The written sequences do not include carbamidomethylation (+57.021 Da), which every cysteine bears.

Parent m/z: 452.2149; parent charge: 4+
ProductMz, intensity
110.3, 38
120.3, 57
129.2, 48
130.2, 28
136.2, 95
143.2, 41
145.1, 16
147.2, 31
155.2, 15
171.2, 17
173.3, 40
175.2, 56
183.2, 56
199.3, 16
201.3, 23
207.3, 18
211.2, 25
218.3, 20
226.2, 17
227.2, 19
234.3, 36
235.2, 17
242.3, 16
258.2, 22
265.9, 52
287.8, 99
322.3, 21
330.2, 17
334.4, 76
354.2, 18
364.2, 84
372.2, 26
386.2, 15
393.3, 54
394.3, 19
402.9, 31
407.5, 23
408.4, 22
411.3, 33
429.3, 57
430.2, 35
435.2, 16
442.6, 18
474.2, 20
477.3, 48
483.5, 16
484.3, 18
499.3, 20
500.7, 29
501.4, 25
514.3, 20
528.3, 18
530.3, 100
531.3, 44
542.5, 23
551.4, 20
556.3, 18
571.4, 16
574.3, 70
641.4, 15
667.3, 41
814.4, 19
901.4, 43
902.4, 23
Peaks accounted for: [(110.3, "imm. H"), (120.3, "imm. F"), (145.1, "b2"), (175.2, "y1"), (258.2, "b3"), (265.9, "y4^2+"), (322.3, "y2"), (334.4, "y8^3+ or y5^2+"), (386.2, "b4"), (393.3, "y3"), (394.3, "y3 isotope"), (484.3, "b5-NH3"), (500.7, "y8^2+"), (530.3, "y4"), (531.3, "y4 isotope"), (542.5, "y9-H2O^2+"), (551.4, "y9^2+"), (667.3, "y5"), (814.4, "y6"), (901.4, "y7"), (902.4, "y7 isotope")]
Putative IDs:
1. SGLQDGM(ox)TVSFHHAFR (0.99)
Monoisotopic mass: 1804.8315 Da | Error: -0.6 ppm | Share of listed intensity explained: 37% | Bonds covered: 12 of 15 | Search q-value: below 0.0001 | Organism: Escherichia coli

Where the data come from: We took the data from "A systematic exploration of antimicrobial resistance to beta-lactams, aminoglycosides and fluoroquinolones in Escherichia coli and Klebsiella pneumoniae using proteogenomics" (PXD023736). Biological source: Escherichia coli. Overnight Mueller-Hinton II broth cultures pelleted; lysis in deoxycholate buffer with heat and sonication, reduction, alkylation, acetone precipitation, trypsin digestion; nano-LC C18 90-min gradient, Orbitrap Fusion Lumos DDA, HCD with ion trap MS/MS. Conditions of this sample: material: cell pellet; medium: Mueller-Hinton II broth; time: overnight culture. Enzyme: trypsin. Fragmentation by HCD; spectra measured on Orbitrap Fusion Lumos. Fragment m/z values are accurate only to about 0.5.